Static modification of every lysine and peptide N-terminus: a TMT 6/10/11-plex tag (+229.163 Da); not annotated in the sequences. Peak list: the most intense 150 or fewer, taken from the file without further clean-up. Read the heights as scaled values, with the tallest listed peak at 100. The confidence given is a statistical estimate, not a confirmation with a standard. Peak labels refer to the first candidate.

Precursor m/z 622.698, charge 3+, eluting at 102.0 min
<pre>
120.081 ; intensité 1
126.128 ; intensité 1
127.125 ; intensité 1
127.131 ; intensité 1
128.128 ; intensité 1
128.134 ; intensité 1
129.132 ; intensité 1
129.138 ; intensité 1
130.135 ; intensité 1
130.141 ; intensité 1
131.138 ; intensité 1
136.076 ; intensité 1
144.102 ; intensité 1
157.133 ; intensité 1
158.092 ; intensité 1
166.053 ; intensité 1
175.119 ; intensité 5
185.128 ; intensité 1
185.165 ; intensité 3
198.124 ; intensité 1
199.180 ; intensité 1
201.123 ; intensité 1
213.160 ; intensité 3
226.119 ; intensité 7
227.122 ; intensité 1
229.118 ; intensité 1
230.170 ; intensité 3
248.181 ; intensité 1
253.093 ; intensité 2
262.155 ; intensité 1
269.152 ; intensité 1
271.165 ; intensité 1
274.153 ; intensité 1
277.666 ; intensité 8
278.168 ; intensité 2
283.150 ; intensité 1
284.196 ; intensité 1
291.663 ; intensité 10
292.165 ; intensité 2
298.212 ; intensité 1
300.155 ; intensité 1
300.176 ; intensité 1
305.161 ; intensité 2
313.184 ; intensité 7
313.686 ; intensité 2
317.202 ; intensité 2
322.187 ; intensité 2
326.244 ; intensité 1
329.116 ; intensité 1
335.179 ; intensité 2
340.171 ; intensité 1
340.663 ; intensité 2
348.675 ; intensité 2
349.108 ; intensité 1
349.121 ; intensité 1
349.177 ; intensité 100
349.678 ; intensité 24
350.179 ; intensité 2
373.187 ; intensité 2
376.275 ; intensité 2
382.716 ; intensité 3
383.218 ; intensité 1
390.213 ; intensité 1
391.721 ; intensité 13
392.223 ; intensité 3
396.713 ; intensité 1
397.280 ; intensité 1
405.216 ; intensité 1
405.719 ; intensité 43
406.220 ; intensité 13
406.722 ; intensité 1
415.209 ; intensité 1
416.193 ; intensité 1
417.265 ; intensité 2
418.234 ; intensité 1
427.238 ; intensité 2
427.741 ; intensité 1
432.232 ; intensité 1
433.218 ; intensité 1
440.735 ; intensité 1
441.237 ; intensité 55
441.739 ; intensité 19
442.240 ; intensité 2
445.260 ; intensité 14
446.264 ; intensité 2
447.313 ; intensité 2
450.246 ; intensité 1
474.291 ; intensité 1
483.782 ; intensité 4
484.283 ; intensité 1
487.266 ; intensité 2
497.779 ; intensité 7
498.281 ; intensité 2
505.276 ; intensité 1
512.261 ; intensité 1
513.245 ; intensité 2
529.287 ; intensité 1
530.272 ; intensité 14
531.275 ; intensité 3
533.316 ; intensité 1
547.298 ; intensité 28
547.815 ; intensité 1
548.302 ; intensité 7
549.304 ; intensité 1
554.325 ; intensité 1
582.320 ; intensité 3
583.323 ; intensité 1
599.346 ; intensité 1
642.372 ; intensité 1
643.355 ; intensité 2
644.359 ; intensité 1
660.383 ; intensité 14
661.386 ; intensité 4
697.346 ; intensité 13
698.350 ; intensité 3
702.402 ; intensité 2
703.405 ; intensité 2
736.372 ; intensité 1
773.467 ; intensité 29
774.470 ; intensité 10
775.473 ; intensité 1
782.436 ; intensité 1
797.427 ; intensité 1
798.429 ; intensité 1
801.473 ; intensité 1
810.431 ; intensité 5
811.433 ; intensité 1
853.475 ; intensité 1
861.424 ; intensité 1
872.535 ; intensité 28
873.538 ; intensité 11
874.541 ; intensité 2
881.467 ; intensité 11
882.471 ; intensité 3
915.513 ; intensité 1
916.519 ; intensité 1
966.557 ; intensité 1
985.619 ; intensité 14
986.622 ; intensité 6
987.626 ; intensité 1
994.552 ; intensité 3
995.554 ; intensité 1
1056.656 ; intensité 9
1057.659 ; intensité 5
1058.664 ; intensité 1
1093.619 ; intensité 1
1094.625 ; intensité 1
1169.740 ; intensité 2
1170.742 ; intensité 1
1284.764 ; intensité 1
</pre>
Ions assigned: 120.08 Imm-F; 126.13 reporter; 127.13 reporter; 127.13 reporter; 128.13 reporter; 128.13 reporter; 129.13 reporter; 129.14 reporter; 130.14 reporter; 130.14 reporter; 131.14 reporter; 157.13 internal LA-CO; 158.09 y1-NH3+; 175.12 y1+; 185.13 internal LA; 185.17 internal IV-CO; 198.12 internal PQ-CO; 201.12 internal DL-CO; 213.16 internal IV; 226.12 internal PQ; 227.12 internal PQ iso1; 229.12 internal DL; 230.17 cleaved tag; 253.09 internal HD; 274.15 y4++; 283.15 b3-NH3++; 284.20 internal AIV; 291.66 b3++; 292.17 b3++ iso1; 298.21 internal LAI; 300.16 internal DLA; 305.16 y2-NH3+; 317.20 b1+; 322.19 y2+; 326.24 internal IVI; 340.17 b4-H2O++; 340.66 b4-NH3++; 349.18 b4++; 349.68 b4++ iso1; 350.18 b4++ iso2; 373.19 internal PQF; 396.71 b5-H2O++; 397.28 internal LAIV; 405.72 b5++; 406.22 b5++ iso1; 406.72 b5++ iso2; 417.27 a2+; 432.23 b6-H2O++; 433.22 y3-NH3+; 441.24 b6++; 441.74 b6++ iso1; 442.24 b6++ iso2; 445.26 b2+; 446.26 b2+ iso1; 450.25 y3+; 497.78 b7++; 498.28 b7++ iso1; 529.29 y4-H2O+; 530.27 y4-NH3+; 531.28 y4-NH3+ iso1; 547.30 y4+; 548.30 y4+ iso1; 549.30 y4+ iso2; 554.33 a3+; 582.32 b3+; 583.32 b3+ iso1; 643.36 y5-NH3+; 644.36 y5-NH3+ iso1; 660.38 y5+; 661.39 y5+ iso1; 697.35 b4+; 698.35 b4+ iso1; 773.47 y6+; 774.47 y6+ iso1; 775.47 y6+ iso2; 782.44 a5+; 810.43 b5+; 811.43 b5+ iso1; 853.48 a6+; 872.54 y7+; 873.54 y7+ iso1; 874.54 y7+ iso2; 881.47 b6+; 882.47 b6+ iso1; 966.56 a7+; 985.62 y8+; 986.62 y8+ iso1; 987.63 y8+ iso2; 994.55 b7+; 995.55 b7+ iso1; 1056.66 y9+; 1057.66 y9+ iso1; 1058.66 y9+ iso2; 1093.62 b8+; 1094.63 b8+ iso1; 1169.74 y10+; 1170.74 y10+ iso1; 1284.76 y11+
Assignment: SQHDLAIVIIPQFR
Estimated confidence: 99%
Other candidates: -
PTMs: only the fixed ones
Measured neutral mass: 1865.072 Da
Order not shown by the fragments: none

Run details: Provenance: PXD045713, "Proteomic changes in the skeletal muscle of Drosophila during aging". The sample is from Drosophila melanogaster. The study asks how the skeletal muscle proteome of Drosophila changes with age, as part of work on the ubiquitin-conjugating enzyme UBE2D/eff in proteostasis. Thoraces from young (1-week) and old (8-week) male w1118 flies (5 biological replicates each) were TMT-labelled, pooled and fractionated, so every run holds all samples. Recorded for this sample: run type: fraction series; strain: w1118; material: thorax (skeletal muscle), male; mixed conditions: age 1 week and 8 weeks; fraction: 2. The protease here was trypsin. These are HCD spectra acquired on Orbitrap Fusion.